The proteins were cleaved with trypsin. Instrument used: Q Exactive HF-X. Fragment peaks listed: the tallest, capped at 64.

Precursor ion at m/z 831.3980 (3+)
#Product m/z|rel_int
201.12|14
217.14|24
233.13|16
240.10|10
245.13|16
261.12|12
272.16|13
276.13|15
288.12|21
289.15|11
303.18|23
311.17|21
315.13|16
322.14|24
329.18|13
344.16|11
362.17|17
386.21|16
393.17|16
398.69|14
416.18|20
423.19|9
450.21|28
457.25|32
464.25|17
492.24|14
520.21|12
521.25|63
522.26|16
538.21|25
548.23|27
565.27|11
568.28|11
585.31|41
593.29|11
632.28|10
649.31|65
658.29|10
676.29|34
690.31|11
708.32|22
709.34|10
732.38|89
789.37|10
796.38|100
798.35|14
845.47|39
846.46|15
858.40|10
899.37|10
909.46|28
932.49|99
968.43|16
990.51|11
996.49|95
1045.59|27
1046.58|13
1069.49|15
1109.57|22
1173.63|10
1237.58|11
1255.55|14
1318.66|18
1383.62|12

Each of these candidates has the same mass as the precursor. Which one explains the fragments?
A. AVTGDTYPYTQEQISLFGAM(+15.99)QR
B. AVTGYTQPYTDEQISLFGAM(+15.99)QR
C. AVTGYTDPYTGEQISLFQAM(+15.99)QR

Best fit: C
The b and y ions that match come to 8 for A, 7 for B and 18 for C.

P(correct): 0.99
Explained peaks: y2 (303.18), y3 (450.21), y4 (521.25), y5 (649.31), y6 (796.38), y6(2+) (398.69), y7 (909.46), y8 (996.49), y9 (1109.57), b3 (272.16), b4 (329.18), b5 (492.24), b6 (593.29), b7 (708.32), b9 (968.43), b10 (1069.49), b12 (1255.55), b13 (1383.62), y4-CH4SO (457.25), y5-CH4SO (585.31), y5-NH3 (632.28), y6-CH4SO (732.38), y8-CH4SO (932.49), y10-CH4SO (1173.63), b4-H2O (311.17), b7-H2O (690.31), a5 (464.25), internal-TGE (288.12), internal-GEQ (315.13), internal-TGY (322.14), internal-PYT-H2O (344.16), internal-PYT (362.17), internal-TGEQ (416.18), internal-TGYT (423.19), internal-PYTGEQ (676.29)